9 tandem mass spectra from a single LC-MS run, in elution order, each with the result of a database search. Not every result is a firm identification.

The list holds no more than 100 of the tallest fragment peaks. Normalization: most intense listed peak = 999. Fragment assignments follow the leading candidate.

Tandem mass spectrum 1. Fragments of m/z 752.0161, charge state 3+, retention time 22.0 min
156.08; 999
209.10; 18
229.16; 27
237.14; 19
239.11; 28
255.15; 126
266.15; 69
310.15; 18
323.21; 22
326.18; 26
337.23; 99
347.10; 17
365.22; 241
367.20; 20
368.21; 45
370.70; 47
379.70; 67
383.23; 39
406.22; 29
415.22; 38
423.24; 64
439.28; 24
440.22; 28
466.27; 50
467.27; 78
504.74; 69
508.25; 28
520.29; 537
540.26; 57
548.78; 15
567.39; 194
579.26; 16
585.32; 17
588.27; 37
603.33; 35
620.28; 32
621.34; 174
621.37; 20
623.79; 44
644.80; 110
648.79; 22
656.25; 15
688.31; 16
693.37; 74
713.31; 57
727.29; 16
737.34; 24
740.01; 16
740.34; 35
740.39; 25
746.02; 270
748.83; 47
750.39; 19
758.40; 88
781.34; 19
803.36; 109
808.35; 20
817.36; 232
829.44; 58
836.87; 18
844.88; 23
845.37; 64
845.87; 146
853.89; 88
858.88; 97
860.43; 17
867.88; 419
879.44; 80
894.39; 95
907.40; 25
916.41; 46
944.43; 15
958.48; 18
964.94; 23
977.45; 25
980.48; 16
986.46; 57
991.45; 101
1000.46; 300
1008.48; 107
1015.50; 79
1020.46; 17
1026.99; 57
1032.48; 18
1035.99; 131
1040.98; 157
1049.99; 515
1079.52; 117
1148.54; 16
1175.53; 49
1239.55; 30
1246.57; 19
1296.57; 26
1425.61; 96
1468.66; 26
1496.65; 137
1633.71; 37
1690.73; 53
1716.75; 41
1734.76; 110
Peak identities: y1+ +H (156.08); y2+ +V (255.15); y3+ +A (326.18); y4+ +P (423.24); y5+ +P (520.29); y6+ +T (621.34); y7+ +H (758.40); y7++ (379.70); y8+ +A (829.44); y8++ (415.22); y9+ +E (958.48); y10+ +G (1015.50); y10++ (508.25); y11+ +C[+57.0215] (1175.53); y11++ (588.27); y12+ +A (1246.57); y12++ (623.79); y13++ +E (688.31); y15++ +GE (781.34); y16+ +E (1690.73); y17++ +P (894.39); b4+ (368.21); b5+ +V (467.27); b7+ +PE (693.37); b8+ +G (750.39); b9+ +E (879.44); b9++ (440.22); b10+ +E (1008.48); b10++ (504.74); b11+ +A (1079.52); b11++ (540.26); b12+ +C[+57.0215] (1239.55); b12++ (620.28); b13+ +G (1296.57); b13++ (648.79); b14+ +E (1425.61); b14++ (713.31); b15+ +A (1496.65); b15++ (748.83); b16+ +H (1633.71); b16++ (817.36); b17+ +T (1734.76); b17++ (867.88); b18++ +P (916.41); b19++ +P (964.94); b20++ +A (1000.46); b21++ +V (1049.99); y2-H2O+ (237.14); y6-H2O+ (603.33); y7-H2O+ (740.39); y7-H2O++ (370.70); y8-H2O++ (406.22); y11-H2O++ (579.26); y16-H2O++ (836.87); b10-NH3+ (991.45); b16-H2O++ (808.35); b17-H2O+ (1716.75); b17-H2O++ (858.88); b18-H2O++ (907.40); b21-H2O++ (1040.98); a5+ (439.28); a10+ (980.48); a15+ (1468.66); precursor-H2O+++ (746.02); int AH (209.10); int HT (239.11); int PPA (266.15); int AHT (310.15); int C[+57.0215]GE (347.10); int PPAV (365.22); int TPPA (367.20)
Peptide candidates:
1. GPGRVPEGEEAC[+57.0215]GEAHTPPAVH: near certain
Mods: carbamidomethylation on C12
Molecular formula: C94H144N30O33S
Theoretical neutral mass: 2253.0233 Da
Error: +1.4 ppm
Explained intensity: 82%
Bond coverage: 18 of 21
Order not shown by the fragments: G1-R4

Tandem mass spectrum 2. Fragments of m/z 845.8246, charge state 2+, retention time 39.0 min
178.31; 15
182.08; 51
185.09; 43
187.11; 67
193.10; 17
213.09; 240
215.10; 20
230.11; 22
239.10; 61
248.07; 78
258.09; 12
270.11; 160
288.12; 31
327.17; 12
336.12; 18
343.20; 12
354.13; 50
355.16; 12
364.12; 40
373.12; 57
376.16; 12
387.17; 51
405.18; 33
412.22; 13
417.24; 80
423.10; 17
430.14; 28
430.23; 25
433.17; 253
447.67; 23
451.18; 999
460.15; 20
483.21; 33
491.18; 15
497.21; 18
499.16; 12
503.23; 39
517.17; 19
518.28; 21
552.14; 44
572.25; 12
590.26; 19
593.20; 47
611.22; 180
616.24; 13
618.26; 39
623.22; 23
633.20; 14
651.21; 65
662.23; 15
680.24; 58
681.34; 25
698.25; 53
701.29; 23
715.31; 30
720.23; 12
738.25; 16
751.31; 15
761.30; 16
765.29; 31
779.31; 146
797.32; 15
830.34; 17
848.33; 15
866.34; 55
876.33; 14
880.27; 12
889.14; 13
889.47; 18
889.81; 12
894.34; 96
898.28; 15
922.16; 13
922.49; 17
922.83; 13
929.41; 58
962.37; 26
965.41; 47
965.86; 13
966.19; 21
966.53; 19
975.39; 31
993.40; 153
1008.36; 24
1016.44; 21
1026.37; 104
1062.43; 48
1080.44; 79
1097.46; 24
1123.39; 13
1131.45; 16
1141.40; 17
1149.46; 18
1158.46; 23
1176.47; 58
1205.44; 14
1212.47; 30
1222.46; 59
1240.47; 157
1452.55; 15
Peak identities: y1+ +Y (182.08); y2+ +G (239.10); y3+ +D (354.13); y4+ +P (451.18); y5+ +C[+57.0215] (611.22); y6+ +S (698.25); y7+ +V (797.32); b2+ +DV (215.10); b3+ +K (343.20); b4+ +C[+57.0215] (503.23); b5+ +D (618.26); b6+ +M[+15.9949] (765.29); b7+ +E (894.34); b7++ (447.67); b8+ +V (993.40); b8++ (497.21); b9+ +S (1080.44); b10+ +C[+57.0215] (1240.47); b12+ +PD (1452.55); y3-H2O+ (336.12); y4-H2O+ (433.17); y5-H2O+ (593.20); y6-H2O+ (680.24); y7-H2O+ (779.31); b6-CH4SO+ (701.29); b7-CH4SO+ (830.34); b7-H2O+ (876.33); b8-CH4SO+ (929.41); b8-H2O+ (975.39); b9-CH4SO+ (1016.44); b9-H2O+ (1062.43); b10-CH4SO+ (1176.47); b10-H2O+ (1222.46); a2+ (187.11); a5+ (590.26); a7+ (866.34); a8+ (965.41); a10+ (1212.47); int PD-CO (185.09); int PD (213.09); int SC[+57.0215] (248.07); int C[+57.0215]P (258.09); int PDG (270.11); int C[+57.0215]PD (373.12); int M[+15.9949]EV (376.16); int C[+57.0215]DM[+15.9949] (423.10); int C[+57.0215]PDG (430.14); int SC[+57.0215]PD (460.15); int DM[+15.9949]EV (491.18); int C[+57.0215]DM[+15.9949]E (552.14)
Peptide candidates:
1. DVKC[+57.0215]DM[+15.9949]EVSC[+57.0215]PDGY: near certain
Mods: carbamidomethylation on C4, oxidation on M6 and carbamidomethylation on C10
Molecular formula: C67H103N17O28S3
Theoretical neutral mass: 1689.6321 Da
Error: +1.5 ppm
Explained intensity: 77%
Bond coverage: 12 of 13
Order not shown by the fragments: D1-V2

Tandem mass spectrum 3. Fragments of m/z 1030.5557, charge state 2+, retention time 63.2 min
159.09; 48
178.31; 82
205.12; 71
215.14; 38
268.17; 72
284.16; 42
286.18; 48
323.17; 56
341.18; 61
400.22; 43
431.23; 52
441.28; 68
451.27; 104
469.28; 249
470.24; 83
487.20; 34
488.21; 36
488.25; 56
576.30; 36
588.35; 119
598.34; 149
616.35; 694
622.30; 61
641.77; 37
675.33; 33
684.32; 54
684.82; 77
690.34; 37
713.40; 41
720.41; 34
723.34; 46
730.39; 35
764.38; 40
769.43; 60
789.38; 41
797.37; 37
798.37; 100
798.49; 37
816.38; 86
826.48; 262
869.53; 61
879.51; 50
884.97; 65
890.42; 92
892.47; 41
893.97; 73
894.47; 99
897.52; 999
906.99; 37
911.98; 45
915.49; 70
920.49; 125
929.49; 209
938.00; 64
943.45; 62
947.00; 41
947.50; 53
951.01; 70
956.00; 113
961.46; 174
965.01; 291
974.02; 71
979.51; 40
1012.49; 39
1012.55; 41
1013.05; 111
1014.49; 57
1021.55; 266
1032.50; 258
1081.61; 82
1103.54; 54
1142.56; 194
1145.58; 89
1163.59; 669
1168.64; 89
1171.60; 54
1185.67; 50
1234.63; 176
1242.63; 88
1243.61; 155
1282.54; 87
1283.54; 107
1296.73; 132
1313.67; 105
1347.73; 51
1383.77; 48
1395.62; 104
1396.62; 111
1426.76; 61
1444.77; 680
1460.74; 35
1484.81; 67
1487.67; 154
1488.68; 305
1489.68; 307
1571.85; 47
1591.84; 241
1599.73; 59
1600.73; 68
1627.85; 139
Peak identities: y7+ (576.30); y9+ +ST (764.38); y10+ +K (892.47); y11+ +S (979.51); y13+ +PS (1163.59); y14+ +A (1234.63); y16+ +PL (1444.77); y17+ +F (1591.84); y20++ +PSV (938.00); b5+ (469.28); b6+ +F (616.35); b7+ +P (713.40); b8+ +L (826.48); b9+ +A (897.52); b11+ +PS (1081.61); b12+ +S (1168.64); b13+ +K (1296.73); b14+ +S (1383.77); b15+ +T (1484.81); b16+ +S (1571.85); b19++ +GGT (893.97); b20++ +A (929.49); b21++ +A (965.01); y13-H2O+ (1145.58); y16-H2O+ (1426.76); b5-H2O+ (451.27); b6-H2O+ (598.34); b9-H2O+ (879.51); b19-H2O++ (884.97); b20-H2O++ (920.49); b21-H2O++ (956.00); a5+ (441.28); a6+ (588.35); a8+ (798.49); a9+ (869.53); precursor-H2O++ (1021.55); int PSV (284.16); int GPSV (341.18); int PSSK (400.22); int PSVF (431.23); b19++ iso1 (894.47)
Peptide candidates:
1. KGPSVFPLAPSSKSTSGGTAAL: near certain
Mods: none
Molecular formula: C91H150N24O30
Theoretical neutral mass: 2059.0950 Da
Error: +0.9 ppm
Explained intensity: 59%
Bond coverage: 15 of 21
Order not shown by the fragments: K1-G2, P3-V5, P10-S11, G17-T19

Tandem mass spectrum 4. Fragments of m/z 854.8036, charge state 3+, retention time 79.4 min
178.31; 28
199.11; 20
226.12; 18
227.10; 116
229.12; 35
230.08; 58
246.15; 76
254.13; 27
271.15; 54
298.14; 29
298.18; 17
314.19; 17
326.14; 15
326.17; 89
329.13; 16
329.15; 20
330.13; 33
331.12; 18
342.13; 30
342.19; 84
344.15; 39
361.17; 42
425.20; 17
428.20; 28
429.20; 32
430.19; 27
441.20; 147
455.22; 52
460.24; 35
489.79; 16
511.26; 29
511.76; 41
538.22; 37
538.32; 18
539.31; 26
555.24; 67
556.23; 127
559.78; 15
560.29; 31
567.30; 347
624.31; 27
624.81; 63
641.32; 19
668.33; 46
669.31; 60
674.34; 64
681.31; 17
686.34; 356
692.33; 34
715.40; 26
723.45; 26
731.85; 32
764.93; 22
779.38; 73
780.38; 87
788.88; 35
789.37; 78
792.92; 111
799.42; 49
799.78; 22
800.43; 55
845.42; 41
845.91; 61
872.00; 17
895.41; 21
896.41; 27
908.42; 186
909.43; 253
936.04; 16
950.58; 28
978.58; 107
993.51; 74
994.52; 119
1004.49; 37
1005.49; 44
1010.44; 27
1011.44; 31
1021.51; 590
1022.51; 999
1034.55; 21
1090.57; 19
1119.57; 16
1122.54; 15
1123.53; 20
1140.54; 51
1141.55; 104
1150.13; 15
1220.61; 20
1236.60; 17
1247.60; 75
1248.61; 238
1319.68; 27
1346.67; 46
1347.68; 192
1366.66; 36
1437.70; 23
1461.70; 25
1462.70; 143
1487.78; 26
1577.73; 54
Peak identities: y7+ (692.33); y10+ +TLK (1034.55); y14+ (1487.78); y15++ +P (792.92); b6+ (723.45); b9+ +PSA (978.58); b9++ (489.79); b10++ +P (538.32); b13++ +PQE (715.40); b14++ +V (764.93); b16++ +TL (872.00); b17++ +K (936.04); a9+ (950.58)
Peptide candidates:
1. RLPEKVPSAPPQEVTLKPGN[+0.9840]GTVF: likely

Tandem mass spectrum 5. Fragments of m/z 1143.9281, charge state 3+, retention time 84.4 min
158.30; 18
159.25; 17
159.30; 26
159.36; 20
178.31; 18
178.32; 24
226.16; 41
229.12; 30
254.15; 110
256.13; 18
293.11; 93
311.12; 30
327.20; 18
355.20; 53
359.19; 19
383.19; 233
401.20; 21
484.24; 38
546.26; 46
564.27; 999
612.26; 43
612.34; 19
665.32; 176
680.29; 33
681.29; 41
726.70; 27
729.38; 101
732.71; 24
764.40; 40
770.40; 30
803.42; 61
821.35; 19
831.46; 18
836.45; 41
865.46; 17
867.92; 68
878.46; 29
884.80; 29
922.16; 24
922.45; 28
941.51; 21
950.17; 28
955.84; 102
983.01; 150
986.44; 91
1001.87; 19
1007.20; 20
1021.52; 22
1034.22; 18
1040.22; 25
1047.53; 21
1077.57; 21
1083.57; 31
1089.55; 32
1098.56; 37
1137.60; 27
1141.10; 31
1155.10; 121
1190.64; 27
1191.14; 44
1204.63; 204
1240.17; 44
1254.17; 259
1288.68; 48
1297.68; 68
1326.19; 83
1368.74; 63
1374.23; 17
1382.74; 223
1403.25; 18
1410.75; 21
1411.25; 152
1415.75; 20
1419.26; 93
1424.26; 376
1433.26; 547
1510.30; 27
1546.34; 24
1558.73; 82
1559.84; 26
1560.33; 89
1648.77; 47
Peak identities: y2+ +EY (311.12); y5+ +PGV (564.27); y6+ +T (665.32); y9+ +SGL (922.45); y10+ +V (1021.52); b16++ (831.46); b19++ +TSD (983.01); b22++ +SGS (1098.56); b23++ +I (1155.10); b24++ +V (1204.63); b25++ +V (1254.17); b26++ +S (1297.68); b27++ +G (1326.19); b28++ +L (1382.74); b29++ +T (1433.26); b31++ +PG (1510.30); b32++ +V (1559.84); y2-H2O+ (293.11); y5-H2O+ (546.26); b22-H2O++ (1089.55); b26-H2O++ (1288.68); b28-NH3++ (1374.23); b29-H2O++ (1424.26); precursor-H2O+++ (1137.60); int EV (229.12); int PGV (254.15); int TPG (256.13); int TPGV (355.20); int SGLT (359.19); int PGVE (383.19); b32++ iso1 (1560.33)
Peptide candidates:
1. KLGVRPSQGGEAPREVTSDSGSIVVSGLTPGVEY at M+1: very likely
Mods: none
Molecular formula: C147H242N42O52
Theoretical neutral mass: 3427.7583 Da
Explained intensity: 68%
Bond coverage: 12 of 33
Order not shown by the fragments: K1-V16, T17-D19, S20-S22, P30-G31, E33-Y34

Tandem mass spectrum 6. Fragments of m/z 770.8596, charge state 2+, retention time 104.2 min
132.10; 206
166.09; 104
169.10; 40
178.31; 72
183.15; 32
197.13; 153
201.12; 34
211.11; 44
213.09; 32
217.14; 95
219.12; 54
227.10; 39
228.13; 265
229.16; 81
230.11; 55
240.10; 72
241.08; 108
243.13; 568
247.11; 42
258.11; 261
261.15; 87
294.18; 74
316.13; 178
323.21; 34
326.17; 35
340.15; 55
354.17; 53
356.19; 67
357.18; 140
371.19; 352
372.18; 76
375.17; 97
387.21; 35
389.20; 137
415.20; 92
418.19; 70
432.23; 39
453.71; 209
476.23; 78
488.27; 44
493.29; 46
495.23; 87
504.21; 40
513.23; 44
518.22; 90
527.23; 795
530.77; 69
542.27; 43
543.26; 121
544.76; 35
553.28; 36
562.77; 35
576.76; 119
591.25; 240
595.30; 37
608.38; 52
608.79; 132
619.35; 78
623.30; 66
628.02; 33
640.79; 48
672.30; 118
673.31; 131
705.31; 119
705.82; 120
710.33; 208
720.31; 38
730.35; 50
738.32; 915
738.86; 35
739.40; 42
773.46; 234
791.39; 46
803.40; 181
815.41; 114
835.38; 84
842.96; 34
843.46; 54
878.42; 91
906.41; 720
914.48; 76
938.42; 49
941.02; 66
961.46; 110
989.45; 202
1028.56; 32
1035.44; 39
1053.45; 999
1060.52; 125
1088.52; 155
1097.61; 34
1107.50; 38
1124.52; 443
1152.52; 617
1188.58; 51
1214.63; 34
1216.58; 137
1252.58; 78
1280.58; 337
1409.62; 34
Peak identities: y1+ +L (132.10); y2+ +E (261.15); y3+ +Q (389.20); y4+ +V (488.27); y7+ +PAM[+15.9949] (803.40); b4+ (476.23); b5+ +D (591.25); b6+ +F (738.32); b7+ +P (835.38); b7++ (418.19); b8+ +A (906.41); b8++ (453.71); b9+ +M[+15.9949] (1053.45); b9++ (527.23); b10+ +V (1152.52); b10++ (576.76); b11+ +Q (1280.58); b11++ (640.79); b12+ +E (1409.62); b12++ (705.31); y2-H2O+ (243.13); y3-H2O+ (371.19); y3-NH3+ (372.18); y7-CH4SO+ (739.40); b6-H2O+ (720.31); b9-CH4SO+ (989.45); b9-H2O+ (1035.44); b9-H2O++ (518.22); b10-CH4SO+ (1088.52); b11-CH4SO+ (1216.58); a6+ (710.33); a8+ (878.42); a10+ (1124.52); a11+ (1252.58); precursor-CH4SO++ (738.86); int PA (169.10); int M[+15.9949]V-CO (219.12); int VQ (228.13); int QE-CO (230.11); int QE-H2O (240.10); int M[+15.9949]V (247.11); int QE (258.11); int PAM[+15.9949] (316.13); int VQE (357.18); int M[+15.9949]VQ (375.17); int PAM[+15.9949]V (415.20); int M[+15.9949]VQE (504.21); int PAM[+15.9949]VQ (543.26); int PAM[+15.9949]VQE (672.30); b12++ iso1 (705.82)
Peptide candidates:
1. DGFRDFPAM[+15.9949]VQEL: near certain
Mods: oxidation on M9
Molecular formula: C68H101N17O22S
Theoretical neutral mass: 1539.7028 Da
Error: +1.2 ppm
Explained intensity: 76%
Bond coverage: 9 of 12
Order not shown by the fragments: D1-R4

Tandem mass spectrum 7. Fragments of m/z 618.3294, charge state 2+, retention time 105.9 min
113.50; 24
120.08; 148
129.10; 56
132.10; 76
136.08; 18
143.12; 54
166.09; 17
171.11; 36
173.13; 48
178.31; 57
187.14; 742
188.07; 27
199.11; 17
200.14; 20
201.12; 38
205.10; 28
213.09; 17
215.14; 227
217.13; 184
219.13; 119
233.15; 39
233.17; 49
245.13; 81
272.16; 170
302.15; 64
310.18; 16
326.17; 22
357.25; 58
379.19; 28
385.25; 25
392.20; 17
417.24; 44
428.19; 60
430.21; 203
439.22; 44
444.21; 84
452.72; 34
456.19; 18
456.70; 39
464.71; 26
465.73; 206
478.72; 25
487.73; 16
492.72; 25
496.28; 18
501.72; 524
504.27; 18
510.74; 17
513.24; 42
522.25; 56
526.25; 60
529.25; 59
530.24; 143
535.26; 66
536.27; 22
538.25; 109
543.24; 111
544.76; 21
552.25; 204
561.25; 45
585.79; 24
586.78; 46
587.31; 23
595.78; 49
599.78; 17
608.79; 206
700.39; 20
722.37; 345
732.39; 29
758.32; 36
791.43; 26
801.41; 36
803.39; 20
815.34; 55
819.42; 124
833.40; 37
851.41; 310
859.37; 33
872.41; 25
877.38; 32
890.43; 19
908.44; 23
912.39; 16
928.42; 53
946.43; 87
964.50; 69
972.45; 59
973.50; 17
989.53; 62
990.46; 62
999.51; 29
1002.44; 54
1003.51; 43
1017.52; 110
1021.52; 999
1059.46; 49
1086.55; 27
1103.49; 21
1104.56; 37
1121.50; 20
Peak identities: y1+ +L (132.10); y2+ +S (219.13); y4+ +PT (417.24); y5+ +S (504.27); y7+ +PV (700.39); y8+ +E[+21.9819] (851.41); y9+ +I (964.50); y10+ +G (1021.52); b2+ +TL (215.14); b3+ +G (272.16); b4+ +I (385.25); b5+ +E[+21.9819] (536.27); b7+ +PV (732.39); b8+ +S (819.42); b10+ +PT (1017.52); b11+ +S (1104.56); y2-H2O+ (201.12); y8-H2O+ (833.40); y10-H2O+ (1003.51); b8-H2O+ (801.41); b10-H2O+ (999.51); b11-H2O+ (1086.55); a2+ (187.14); a4+ (357.25); a8+ (791.43); a10+ (989.53); int LG-CO (143.12); int LG (171.11); int PT (199.11)
Peptide candidates:
1. TLGIEPVSPTSL plus a sodium ion in place of a proton (+21.982 Da), site not determined: very likely

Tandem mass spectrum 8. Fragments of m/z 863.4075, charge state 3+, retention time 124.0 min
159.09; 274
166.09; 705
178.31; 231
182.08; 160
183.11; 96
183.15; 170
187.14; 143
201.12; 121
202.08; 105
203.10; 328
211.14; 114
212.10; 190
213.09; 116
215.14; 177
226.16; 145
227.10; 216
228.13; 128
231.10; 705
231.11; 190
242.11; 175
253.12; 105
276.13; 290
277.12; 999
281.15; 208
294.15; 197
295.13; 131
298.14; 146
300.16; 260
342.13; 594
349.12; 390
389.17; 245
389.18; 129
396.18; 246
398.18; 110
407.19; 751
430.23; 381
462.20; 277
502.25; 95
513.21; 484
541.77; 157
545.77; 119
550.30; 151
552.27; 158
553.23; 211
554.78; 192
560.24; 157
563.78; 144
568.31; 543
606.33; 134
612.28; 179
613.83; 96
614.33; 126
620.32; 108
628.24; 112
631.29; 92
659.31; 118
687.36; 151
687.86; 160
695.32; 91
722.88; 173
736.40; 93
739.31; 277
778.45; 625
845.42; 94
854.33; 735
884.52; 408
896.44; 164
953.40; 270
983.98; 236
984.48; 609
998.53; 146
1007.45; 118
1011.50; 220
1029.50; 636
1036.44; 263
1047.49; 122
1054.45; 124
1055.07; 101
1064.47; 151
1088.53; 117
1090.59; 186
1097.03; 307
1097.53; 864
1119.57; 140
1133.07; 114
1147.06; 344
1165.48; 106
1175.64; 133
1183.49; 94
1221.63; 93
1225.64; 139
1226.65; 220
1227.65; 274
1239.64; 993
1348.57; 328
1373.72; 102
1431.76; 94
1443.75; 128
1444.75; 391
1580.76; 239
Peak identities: y1+ +F (166.09); y2+ +E (295.13); y3+ +T (396.18); y8+ (1007.45); y11+ +PED (1348.57); b2+ +SN (202.08); b3+ +M[+15.9949] (349.12); b4+ +L (462.20); b10+ (1029.50); b11++ +P (563.78); b12+ +L (1239.64); b12++ (620.32); b15+ +PED (1580.76); b17++ +PN (896.44); y2-H2O+ (277.12); b10-H2O+ (1011.50); b11-H2O++ (554.78); b12-CH4SO+ (1175.64); b12-H2O+ (1221.63); int GPS (242.11); int PED (342.13); int PNW (398.18); int DPNW (513.21); int PLPED (552.27); int PEDPN (553.23); int PKGPST (568.31); int PNWN[+0.9840]V (612.28); int PEDPNW (739.31); W immonium (159.09)
Peptide candidates:
1. SNM[+15.9949]LPKGPSTPLPEDPNWN[+0.9840]VTEF at M+1: likely
2. SNM[+15.9949]LPKGPSTPLPEDPN[+0.9840]WNVTEF at M+1: long shot

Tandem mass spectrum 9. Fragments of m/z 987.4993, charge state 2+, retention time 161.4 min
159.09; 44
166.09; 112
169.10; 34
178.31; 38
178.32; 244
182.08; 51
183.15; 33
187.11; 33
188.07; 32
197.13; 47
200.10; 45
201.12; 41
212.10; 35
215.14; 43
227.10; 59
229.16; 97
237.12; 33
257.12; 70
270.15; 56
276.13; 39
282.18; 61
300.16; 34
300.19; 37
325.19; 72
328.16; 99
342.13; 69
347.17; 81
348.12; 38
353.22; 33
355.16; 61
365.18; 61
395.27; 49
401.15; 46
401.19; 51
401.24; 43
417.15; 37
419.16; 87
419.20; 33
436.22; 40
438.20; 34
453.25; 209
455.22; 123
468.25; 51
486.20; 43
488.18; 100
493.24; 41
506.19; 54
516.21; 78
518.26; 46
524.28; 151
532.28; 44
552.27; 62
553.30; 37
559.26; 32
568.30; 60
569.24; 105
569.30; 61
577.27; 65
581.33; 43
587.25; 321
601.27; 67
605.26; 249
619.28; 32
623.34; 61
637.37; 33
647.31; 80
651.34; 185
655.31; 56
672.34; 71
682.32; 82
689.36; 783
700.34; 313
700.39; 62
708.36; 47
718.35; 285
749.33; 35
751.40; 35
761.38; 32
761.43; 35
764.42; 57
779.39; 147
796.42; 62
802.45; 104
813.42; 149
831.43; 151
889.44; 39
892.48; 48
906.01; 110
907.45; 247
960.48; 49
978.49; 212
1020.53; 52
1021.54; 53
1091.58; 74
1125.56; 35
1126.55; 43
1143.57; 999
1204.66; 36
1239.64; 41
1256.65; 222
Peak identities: y1+ +F (166.09); y2+ +A (237.12); y3+ +Q (365.18); y4+ +A (436.22); y5+ +G (493.24); y7+ +PV (689.36); y8+ +L (802.45); y11+ +PED (1143.57); y12+ +L (1256.65); b4+ (419.16); b5+ +S (506.19); b6+ +V (605.26); b7+ +I (718.35); b8+ +L (831.43); y3-H2O+ (347.17); y4-NH3+ (419.20); y7-NH3+ (672.34); y11-H2O+ (1125.56); y11-NH3+ (1126.55); y12-NH3+ (1239.64); b4-H2O+ (401.15); b5-H2O+ (488.18); b6-H2O+ (587.25); b7-H2O+ (700.34); b8-H2O+ (813.42); a6+ (577.27); precursor-H2O++ (978.49); int SV-H2O (169.10); int SV (187.11); int PV (197.13); int AQ (200.10); int PE (227.10); int GAQ (257.12); int SVI-H2O (282.18); int SVI (300.19); int PVGA (325.19); int GAQA (328.16); int PED (342.13); int N[+0.9840]MT (348.12); int TSVI (401.24); int PVGAQ (453.25); int LPED (455.22); int PVGAQA (524.28); int PEDLP (552.27); int PEDLPV (651.34)
Peptide candidates:
1. AN[+0.9840]MTSVILPEDLPVGAQAF: very likely
Mods: deamidation on N2
Molecular formula: C88H140N20O29S
Theoretical neutral mass: 1972.9816 Da
Error: +1.2 ppm
Explained intensity: 65%
Bond coverage: 12 of 18
Order not shown by the fragments: A1-T4, P9-D11, P13-V14

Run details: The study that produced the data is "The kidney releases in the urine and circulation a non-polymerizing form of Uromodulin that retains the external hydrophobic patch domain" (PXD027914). organism=Homo sapiens. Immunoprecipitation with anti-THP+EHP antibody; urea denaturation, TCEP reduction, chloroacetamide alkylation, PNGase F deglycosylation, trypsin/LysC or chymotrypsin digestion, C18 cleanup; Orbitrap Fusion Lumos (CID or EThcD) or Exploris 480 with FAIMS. Sample details: method: Orbitrap Fusion Lumos, chymotrypsin digest, EThcD. The sample was digested using chymotrypsin. MS/MS fragmentation: HCD.